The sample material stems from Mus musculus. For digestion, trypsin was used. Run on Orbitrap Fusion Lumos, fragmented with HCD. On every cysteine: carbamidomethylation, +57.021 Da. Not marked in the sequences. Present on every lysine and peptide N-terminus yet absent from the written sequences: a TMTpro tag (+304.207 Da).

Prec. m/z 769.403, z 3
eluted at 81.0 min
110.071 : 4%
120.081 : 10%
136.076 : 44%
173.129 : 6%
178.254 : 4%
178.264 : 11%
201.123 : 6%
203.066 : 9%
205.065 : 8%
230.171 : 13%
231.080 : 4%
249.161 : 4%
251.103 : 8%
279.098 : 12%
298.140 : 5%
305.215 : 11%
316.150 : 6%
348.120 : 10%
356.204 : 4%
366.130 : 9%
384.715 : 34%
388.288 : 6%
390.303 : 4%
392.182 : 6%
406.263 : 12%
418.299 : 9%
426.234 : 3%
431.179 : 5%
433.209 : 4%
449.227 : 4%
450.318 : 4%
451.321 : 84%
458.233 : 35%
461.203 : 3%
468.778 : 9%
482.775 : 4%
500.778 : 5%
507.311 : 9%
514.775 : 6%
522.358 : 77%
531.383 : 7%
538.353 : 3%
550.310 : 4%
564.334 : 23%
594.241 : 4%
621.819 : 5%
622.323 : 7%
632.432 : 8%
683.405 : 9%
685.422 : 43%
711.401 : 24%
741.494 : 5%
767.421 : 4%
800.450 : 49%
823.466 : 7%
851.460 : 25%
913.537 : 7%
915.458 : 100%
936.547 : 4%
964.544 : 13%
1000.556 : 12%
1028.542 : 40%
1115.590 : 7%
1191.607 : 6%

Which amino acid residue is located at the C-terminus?
Residue: lysine (K).

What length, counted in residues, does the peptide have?
15 residues long.

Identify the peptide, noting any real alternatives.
{"TTGFGM(ox)IYDSLDYAK": "99%"}

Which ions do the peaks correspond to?
120.08 immonium F; 136.08 immonium Y; 173.13 int(SL-CO); 201.12 int(SL); 203.07 int(DS); 205.07 int(GM(ox)); 251.10 int(YD-CO); 279.10 int(YD); 298.14 int(DSL-H2O); 305.22 intact tag; 316.15 int(DSL); 348.12 int(YDS-H2O); 366.13 int(YDS); 392.18 int(IYD); 406.26 b1; 431.18 int(DSLD); 451.32 y1; 507.31 b2; 522.36 y2; 564.33 b3; 683.41 a4; 685.42 y3; 711.40 b4; 800.45 y4; 851.46 b6-CH4SO; 913.54 y5; 915.46 b6; 964.54 b7-CH4SO; 1000.56 y6; 1028.54 b7; 1115.59 y7; 1191.61 b8